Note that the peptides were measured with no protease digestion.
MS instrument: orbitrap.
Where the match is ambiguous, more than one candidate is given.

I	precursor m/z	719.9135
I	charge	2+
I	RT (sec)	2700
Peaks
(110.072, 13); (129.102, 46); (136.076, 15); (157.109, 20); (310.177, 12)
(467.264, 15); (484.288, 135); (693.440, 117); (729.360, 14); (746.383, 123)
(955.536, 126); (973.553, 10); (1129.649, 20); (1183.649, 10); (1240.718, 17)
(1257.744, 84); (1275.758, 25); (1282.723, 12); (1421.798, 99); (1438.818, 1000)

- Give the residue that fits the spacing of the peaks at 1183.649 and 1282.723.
  Gap: 99.074 | Match: valine (V) | Residue mass: 99.068

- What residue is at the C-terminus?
  It is tyrosine (Y).

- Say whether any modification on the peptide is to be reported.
  Negative.

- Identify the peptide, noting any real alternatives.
  RVLDFDVKRKY
Probability: 99%

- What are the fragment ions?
  310.177 y2
693.440 y5
955.536 y7
1183.649 y9
1282.723 y10
484.288 b4
746.383 b6
973.553 b8
1129.649 b9
1257.744 b10
467.264 b4-NH3
729.360 b6-NH3
1240.718 b10-NH3
1438.818 precursor
136.076 imm(Y)

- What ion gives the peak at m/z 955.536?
  m/z 955.536, ion y7, the last 7 residues (FDVKRKY), charge 1+.